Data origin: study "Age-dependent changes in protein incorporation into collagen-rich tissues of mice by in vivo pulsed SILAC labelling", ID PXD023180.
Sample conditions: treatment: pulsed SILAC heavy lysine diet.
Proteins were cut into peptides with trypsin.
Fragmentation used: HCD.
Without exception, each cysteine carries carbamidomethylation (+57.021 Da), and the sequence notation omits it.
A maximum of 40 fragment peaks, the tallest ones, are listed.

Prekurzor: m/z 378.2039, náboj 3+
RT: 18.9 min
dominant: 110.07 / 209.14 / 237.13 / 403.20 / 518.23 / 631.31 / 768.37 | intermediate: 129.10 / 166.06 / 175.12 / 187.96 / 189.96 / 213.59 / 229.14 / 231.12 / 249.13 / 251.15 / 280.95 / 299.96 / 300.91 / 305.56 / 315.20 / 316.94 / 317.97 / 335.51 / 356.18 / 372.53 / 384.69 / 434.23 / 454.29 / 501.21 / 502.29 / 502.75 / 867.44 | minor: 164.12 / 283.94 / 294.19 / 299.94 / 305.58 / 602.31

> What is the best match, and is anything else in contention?
KHVHLDNNR (confidence 0.99)

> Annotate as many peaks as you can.
110.07 (immonium H), 175.12 (y(1)), 209.14 (internal HV-CO), 237.13 (internal HV), 249.13 (b(2)-NH3), 251.15 (internal HL), 335.51 (y(8)^3+), 372.53 (precursor-NH3^3+), 384.69 (y(6)^2+), 403.20 (y(3)), 434.23 (y(7)^2+), 501.21 (y(4)-NH3), 502.29 (b(4)), 502.75 (y(8)^2+), 518.23 (y(4)), 631.31 (y(5)), 768.37 (y(6)), 867.44 (y(7))